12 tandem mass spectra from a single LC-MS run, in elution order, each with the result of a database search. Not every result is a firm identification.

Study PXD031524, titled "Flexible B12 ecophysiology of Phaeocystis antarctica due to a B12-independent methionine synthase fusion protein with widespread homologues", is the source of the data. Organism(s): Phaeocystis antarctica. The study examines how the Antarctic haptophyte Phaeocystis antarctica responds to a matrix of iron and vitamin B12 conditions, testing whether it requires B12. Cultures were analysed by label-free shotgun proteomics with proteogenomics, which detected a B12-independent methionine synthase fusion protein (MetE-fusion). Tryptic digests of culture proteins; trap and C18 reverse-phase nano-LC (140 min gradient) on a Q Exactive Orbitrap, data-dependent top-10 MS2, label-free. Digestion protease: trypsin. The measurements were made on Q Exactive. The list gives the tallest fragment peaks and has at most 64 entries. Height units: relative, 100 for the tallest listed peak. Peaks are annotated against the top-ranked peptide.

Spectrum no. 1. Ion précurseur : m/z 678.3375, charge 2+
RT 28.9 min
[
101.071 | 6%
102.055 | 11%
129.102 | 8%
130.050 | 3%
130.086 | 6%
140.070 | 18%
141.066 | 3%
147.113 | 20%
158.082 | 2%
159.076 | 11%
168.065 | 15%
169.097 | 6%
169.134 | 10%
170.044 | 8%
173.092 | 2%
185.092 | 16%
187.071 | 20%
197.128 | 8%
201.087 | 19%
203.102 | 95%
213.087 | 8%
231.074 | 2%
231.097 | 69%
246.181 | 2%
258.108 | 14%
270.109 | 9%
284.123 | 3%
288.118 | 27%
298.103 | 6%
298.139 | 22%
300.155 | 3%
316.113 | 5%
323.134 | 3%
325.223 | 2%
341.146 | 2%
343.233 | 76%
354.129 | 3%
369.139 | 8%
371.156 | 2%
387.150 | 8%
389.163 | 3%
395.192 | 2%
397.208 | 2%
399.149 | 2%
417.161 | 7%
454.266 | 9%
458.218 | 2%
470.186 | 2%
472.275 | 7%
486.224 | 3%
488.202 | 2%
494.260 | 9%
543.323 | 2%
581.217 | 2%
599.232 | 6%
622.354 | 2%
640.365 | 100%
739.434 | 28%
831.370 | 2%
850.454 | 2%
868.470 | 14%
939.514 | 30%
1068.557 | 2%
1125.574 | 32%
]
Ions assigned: Imm-Q (101.071) | a(1) (102.055) | a(2) (173.092) | b(2) (201.087) | b(3)-H2O (270.109) | b(3) (288.118) | b(4)-H2O (341.146) | y(5) (640.365) | y(10) (1068.557)
Top hit: EASAAASQAEHKR
Match probability: 0.35
Could also be: none of these [0.65]
Neutral mass: 1354.660 Da

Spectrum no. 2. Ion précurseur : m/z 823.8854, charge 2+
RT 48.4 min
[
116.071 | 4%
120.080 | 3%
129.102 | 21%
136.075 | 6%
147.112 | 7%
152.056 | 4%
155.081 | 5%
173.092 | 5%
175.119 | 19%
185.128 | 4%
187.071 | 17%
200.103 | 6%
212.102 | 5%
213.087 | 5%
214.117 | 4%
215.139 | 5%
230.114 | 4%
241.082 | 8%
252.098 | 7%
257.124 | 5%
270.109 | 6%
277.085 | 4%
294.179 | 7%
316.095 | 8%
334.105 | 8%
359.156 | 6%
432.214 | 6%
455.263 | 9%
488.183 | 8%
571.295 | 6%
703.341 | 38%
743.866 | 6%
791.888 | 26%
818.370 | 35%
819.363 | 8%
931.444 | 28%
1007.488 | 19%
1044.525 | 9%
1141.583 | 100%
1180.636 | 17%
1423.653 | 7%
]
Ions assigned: b(2)-H2O (155.081) | b(2) (173.092) | y(1) (175.119) | internal GE (187.071) | b(3)-H2O (212.102) | b(3) (230.114) | internal EM(ox) (277.085) | internal GEM(ox)-H2O (316.095) | internal GEM(ox) (334.105) | b(4) (359.156) | y(3) (432.214) | b(5)-H2O (488.183) | y(10)++ (571.295) | y(6) (703.341) | precursor-CH4SO++ (791.888) | y(7) (818.370) | y(8) (931.444) | y(9) (1044.525) | y(10) (1141.583)
Top hit: ATGEM(ox)PLLDAAEQER
Match probability: 0.99
Could also be: nothing close
Mods: oxidation on M5
Error: -3.3 ppm
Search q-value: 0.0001
Neutral mass: 1645.756 Da

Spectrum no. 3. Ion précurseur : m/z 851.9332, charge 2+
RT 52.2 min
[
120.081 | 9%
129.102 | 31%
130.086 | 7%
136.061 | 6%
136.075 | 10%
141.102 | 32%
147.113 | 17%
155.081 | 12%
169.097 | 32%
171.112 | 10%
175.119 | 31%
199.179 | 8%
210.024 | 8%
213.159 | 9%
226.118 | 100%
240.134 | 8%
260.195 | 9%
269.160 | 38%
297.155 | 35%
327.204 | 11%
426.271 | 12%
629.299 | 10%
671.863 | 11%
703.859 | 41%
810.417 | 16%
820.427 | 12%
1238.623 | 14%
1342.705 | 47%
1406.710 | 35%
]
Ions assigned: Imm-F (120.081) | y(1)-H2O (129.102) | y(1)-NH3 (130.086) | a(2) (141.102) | y(1) (147.113) | internal PG (155.081) | b(2) (169.097) | internal IG (171.112) | b(3) (226.118) | internal APA (240.134) | y(2) (260.195) | a(4) (269.160) | b(4) (297.155) | y(15)-CH4SO++ (671.863) | y(15)++ (703.859) | y(7) (810.417) | y(13) (1238.623) | y(15)-CH4SO (1342.705) | y(15) (1406.710)
Top hit: APGAPAGGGGSIGFM(ox)QALK
Match probability: 0.90
Could also be: nothing close
Mods: oxidation on M15
Error: +0.6 ppm
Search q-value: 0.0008
Neutral mass: 1701.852 Da

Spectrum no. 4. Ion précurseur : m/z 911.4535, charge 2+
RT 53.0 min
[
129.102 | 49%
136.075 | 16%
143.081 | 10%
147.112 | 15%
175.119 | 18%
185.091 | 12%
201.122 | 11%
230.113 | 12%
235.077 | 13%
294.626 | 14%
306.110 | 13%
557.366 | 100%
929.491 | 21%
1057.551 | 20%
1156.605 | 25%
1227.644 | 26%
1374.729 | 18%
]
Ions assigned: y(1)-H2O (129.102) | b(2) (143.081) | y(1) (147.112) | b(3) (230.113) | internal ASM(ox) (306.110) | y(5) (557.366) | y(8) (929.491) | y(9) (1057.551) | y(10) (1156.605) | y(11) (1227.644) | y(12) (1374.729)
Top hit: AASM(ox)AFAVQEQDPTLVK
Match probability: 0.99
Could also be: nothing close
Mods: oxidation on M4
Error: -3.0 ppm
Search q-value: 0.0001
Neutral mass: 1820.892 Da

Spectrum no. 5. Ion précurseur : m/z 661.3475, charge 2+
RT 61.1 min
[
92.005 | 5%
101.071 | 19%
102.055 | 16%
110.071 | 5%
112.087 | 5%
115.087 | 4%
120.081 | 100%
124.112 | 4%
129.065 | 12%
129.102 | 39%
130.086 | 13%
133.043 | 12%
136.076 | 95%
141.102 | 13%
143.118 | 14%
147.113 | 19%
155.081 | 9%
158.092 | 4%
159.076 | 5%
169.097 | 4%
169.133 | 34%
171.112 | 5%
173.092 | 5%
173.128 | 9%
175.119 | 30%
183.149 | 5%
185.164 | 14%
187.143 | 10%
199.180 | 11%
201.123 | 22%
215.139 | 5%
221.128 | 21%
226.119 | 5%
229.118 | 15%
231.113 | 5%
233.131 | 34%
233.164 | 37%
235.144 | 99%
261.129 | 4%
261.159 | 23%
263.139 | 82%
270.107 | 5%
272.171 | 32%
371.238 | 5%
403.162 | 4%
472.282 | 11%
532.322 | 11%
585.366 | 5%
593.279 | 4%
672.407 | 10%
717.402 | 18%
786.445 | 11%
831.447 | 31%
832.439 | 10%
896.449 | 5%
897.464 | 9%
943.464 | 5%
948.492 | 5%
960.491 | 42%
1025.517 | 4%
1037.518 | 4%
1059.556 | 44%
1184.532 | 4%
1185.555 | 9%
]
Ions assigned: Imm-R-NH3 (112.087) | Imm-F (120.081) | a(2) (143.118) | y(1)-NH3 (158.092) | b(2) (171.112) | y(1) (175.119) | y(2) (272.171) | y(3) (371.238) | y(4) (472.282) | y(5) (585.366) | y(6) (672.407) | y(7) (786.445)
Top hit: LGFAM(ox)NSLTVPR
Match probability: 0.99
Could also be: nothing close
Mods: oxidation on M5
Error: -4.2 ppm
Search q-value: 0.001
Neutral mass: 1320.680 Da

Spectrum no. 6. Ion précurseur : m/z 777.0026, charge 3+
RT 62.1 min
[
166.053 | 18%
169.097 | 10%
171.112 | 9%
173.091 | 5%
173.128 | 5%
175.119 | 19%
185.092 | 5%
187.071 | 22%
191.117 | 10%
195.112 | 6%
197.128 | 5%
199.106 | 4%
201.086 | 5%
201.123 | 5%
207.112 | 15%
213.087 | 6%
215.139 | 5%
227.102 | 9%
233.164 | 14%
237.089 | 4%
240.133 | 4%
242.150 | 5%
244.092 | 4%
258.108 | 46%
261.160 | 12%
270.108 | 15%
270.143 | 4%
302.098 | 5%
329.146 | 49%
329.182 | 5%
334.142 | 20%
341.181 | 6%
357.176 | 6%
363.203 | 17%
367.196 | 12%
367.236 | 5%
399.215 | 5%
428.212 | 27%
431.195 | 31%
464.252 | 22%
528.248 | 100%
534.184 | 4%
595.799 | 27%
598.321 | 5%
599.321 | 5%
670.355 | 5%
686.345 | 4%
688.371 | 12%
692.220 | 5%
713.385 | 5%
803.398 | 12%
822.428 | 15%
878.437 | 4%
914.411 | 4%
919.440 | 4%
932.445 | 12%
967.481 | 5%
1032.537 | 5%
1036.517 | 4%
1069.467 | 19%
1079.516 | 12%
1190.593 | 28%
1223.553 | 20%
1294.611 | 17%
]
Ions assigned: y(1) (166.053) | y(2)-CH4SO (173.091) | b(2) (187.071) | y(2) (237.089) | internal AAV (242.150) | b(3) (258.108) | y(3)-CH4SO (270.143) | internal ADD (302.098) | b(4) (329.146) | y(3) (334.142) | internal PPPA (363.203) | y(4)-CH4SO (367.196) | b(5) (428.212) | y(4) (431.195) | y(5)-CH4SO (464.252) | y(5) (528.248)
Top hit: DAAAVIADDAM(ox)GDVDEPEPPPAM(ox)
Match probability: 0.90
Could also be: nothing close
Mods: oxidation on M11 and oxidation on M23
Error: +3.7 ppm
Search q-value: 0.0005
Neutral mass: 2327.986 Da

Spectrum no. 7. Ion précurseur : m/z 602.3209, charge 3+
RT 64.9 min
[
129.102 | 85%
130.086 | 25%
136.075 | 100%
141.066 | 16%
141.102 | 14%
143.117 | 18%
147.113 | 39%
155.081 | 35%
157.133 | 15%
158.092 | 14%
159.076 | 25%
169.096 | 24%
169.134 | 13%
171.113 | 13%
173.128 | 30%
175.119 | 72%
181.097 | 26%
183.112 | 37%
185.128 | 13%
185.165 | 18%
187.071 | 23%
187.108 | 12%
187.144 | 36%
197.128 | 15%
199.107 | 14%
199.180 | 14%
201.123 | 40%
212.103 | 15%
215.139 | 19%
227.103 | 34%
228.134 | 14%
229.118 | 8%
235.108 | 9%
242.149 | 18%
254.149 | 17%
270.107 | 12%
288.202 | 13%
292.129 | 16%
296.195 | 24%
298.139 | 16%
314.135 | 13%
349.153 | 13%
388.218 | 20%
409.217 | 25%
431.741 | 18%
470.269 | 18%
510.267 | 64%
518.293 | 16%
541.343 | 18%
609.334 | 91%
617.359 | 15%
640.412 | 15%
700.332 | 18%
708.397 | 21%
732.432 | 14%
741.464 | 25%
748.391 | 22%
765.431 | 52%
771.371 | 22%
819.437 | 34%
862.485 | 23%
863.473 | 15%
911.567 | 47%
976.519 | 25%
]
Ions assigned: y(1)-NH3 (158.092) | a(2) (173.128) | y(1) (175.119) | b(2)-H2O (183.112) | b(2) (201.123) | internal GPG (212.103) | internal VGP (254.149) | b(3)-H2O (296.195) | y(3) (409.217) | y(8)++ (431.741) | y(4) (510.267) | y(5) (609.334) | y(6) (708.397) | y(7)-NH3 (748.391) | y(7) (765.431) | y(8) (862.485)
Top hit: VTLPGSTMVGPGVVTSFR
Match probability: 0.90
Could also be: nothing close
Mods: none
Error: -8.0 ppm
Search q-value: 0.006
Neutral mass: 1803.941 Da
Further peaks fit a co-eluting peptide: YQGLTVGVPLR (2+), giving y(2) (288.202) | b(2) (292.129) | b(3) (349.153) | y(5) (541.343) | y(6) (640.412) | y(7) (741.464) | y(9) (911.567)

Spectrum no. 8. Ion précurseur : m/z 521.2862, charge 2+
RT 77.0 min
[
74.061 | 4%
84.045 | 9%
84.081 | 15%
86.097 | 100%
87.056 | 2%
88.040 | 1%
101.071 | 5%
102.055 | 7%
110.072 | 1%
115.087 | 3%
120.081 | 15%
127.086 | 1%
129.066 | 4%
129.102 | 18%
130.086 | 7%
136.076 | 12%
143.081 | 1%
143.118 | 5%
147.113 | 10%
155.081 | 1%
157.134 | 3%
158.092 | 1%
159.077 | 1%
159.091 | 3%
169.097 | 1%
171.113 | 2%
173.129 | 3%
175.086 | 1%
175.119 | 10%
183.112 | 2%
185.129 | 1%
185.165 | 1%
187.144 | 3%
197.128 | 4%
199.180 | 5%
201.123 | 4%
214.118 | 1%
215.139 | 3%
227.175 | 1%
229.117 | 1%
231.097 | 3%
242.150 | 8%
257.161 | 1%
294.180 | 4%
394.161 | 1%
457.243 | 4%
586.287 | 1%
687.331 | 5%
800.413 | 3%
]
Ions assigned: Imm-T (74.061) | Imm-E-H2O (84.045) | Imm-K-NH3 (84.081) | Imm-L/I (86.097) | a(2) (101.071) | Imm-E (102.055) | Imm-F (120.081) | b(2) (129.066) | y(1)-H2O (129.102) | y(1)-NH3 (130.086) | Imm-Y (136.076) | internal GL-CO (143.118) | y(1) (147.113) | internal GL (171.113) | internal LT-CO (187.144) | internal LT-H2O (197.128) | internal LL-CO (199.180) | internal LT (215.139) | internal LL (227.175) | internal TE (231.097) | b(3) (242.150) | y(2) (294.180) | internal TEY (394.161) | y(3) (457.243) | y(4) (586.287) | y(5) (687.331) | y(6) (800.413)
Top hit: AGLLTEYFK
Match probability: 0.99
Could also be: nothing close
Mods: none
Error: +3.5 ppm
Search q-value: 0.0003
Neutral mass: 1040.558 Da

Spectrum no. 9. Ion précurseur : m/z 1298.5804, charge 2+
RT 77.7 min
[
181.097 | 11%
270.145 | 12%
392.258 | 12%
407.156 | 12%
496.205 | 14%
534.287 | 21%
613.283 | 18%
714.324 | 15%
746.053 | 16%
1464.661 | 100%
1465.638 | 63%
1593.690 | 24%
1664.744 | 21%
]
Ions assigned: internal PTA (270.145) | b(5)-H2O (496.205) | y(6) (534.287) | b(6) (613.283) | b(7) (714.324) | y(14) (1464.661) | y(15) (1593.690) | y(16) (1664.744)
Top hit: EDPTAVTFAAEPWDATC(cam)EAAGTGTK
Match probability: 0.90
Could also be: nothing close
Mods: carbamidomethylation on C17
Error: +1.1 ppm
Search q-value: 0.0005
Neutral mass: 2595.146 Da

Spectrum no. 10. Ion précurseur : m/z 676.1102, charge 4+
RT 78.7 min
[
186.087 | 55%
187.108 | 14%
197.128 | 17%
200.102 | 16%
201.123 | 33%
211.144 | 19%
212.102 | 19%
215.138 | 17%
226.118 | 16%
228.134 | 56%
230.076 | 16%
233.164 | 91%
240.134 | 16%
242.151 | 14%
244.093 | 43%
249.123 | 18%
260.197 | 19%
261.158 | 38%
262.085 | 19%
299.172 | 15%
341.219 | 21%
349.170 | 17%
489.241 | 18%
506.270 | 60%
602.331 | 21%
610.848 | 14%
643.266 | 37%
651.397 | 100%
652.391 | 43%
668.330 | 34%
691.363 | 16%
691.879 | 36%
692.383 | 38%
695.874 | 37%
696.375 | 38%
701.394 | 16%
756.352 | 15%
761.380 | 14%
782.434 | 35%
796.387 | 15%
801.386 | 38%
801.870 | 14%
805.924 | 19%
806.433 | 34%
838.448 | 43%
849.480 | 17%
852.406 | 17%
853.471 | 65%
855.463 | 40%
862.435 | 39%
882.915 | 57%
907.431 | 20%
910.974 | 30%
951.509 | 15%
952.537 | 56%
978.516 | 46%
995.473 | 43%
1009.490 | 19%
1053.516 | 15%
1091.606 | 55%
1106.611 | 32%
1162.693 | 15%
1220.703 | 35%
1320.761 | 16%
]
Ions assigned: b(3) (244.093) | b(8) (643.266) | y(6) (651.397) | b(9) (756.352) | y(7) (782.434) | y(8) (853.471) | y(9) (952.537) | y(11) (1162.693) | y(13) (1320.761)
Top hit: AGDADAAALANAQQLTGPIVAMPAAHKK
Match probability: 0.90
Could also be: nothing close
Mods: none
Error: +3.7 ppm
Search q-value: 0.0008
Neutral mass: 2700.412 Da

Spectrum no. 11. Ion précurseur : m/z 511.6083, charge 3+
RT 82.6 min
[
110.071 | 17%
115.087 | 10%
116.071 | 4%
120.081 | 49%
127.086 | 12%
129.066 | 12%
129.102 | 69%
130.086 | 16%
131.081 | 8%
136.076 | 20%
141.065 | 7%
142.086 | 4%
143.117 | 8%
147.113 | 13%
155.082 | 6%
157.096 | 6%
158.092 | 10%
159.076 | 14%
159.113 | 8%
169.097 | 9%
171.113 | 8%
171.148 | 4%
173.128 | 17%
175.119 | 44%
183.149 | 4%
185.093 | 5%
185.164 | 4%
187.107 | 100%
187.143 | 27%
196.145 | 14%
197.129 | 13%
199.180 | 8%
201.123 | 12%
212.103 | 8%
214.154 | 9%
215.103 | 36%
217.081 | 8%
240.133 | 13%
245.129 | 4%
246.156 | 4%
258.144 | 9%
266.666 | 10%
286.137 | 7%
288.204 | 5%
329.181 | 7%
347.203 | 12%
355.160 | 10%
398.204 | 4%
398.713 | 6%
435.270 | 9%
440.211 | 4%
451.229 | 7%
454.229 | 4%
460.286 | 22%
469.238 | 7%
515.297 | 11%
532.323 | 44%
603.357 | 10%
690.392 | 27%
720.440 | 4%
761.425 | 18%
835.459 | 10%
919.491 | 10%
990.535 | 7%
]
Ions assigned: Imm-F (120.081) | internal AS-CO (131.081) | internal AS-H2O (141.065) | internal VA-CO (143.117) | y(1)-NH3 (158.092) | internal AS (159.076) | internal AP (169.097) | internal VA (171.113) | y(1) (175.119) | a(2) (187.107) | b(2) (215.103) | internal PF (245.129) | a(3) (258.144) | y(4)++ (266.666) | b(3) (286.137) | y(2) (288.204) | internal ASVA (329.181) | b(4)-H2O (355.160) | y(3) (435.270) | b(5)-H2O (454.229) | y(4)-NH3 (515.297) | y(4) (532.323) | y(5) (603.357) | y(6) (690.392) | y(7) (761.425) | y(9) (919.491) | y(10) (990.535)
Top hit: DVASVAASAASAPFLR
Match probability: 0.99
Could also be: nothing close
Mods: none
Error: +2.4 ppm
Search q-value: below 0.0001
Neutral mass: 1531.803 Da

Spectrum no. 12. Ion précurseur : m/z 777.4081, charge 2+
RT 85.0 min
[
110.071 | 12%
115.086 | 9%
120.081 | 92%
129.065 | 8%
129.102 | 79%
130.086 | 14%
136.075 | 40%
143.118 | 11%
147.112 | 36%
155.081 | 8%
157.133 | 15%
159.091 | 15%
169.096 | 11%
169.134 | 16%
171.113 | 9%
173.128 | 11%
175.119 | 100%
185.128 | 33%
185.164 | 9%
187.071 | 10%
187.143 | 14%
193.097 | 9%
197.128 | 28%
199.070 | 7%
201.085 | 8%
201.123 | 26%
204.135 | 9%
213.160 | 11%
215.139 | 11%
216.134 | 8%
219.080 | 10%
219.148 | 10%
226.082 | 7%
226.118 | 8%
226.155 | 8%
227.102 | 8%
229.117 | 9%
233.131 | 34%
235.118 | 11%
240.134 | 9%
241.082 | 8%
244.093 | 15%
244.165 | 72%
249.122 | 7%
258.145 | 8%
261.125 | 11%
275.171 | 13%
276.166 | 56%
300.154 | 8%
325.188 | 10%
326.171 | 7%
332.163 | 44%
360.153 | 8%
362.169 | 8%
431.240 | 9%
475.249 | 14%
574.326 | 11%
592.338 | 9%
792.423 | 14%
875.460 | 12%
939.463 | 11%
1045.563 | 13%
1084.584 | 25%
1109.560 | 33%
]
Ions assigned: Imm-F (120.081) | y(1)-H2O (129.102) | y(1)-NH3 (130.086) | y(1) (147.112) | a(2) (157.133) | b(2) (185.128) | y(2)-NH3 (258.145) | y(2) (275.171) | internal VAE (300.154) | b(3) (332.163) | y(4) (475.249) | y(7) (792.423) | y(8)-CH4SO (875.460) | y(8) (939.463) | y(10)-CH4SO (1045.563) | y(10) (1109.560)
Top hit: LAM(ox)LGIM(ox)AFVAEQK
Match probability: 0.99
Could also be: nothing close
Mods: oxidation on M3 and oxidation on M7
Error: +1.5 ppm
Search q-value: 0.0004
Neutral mass: 1552.802 Da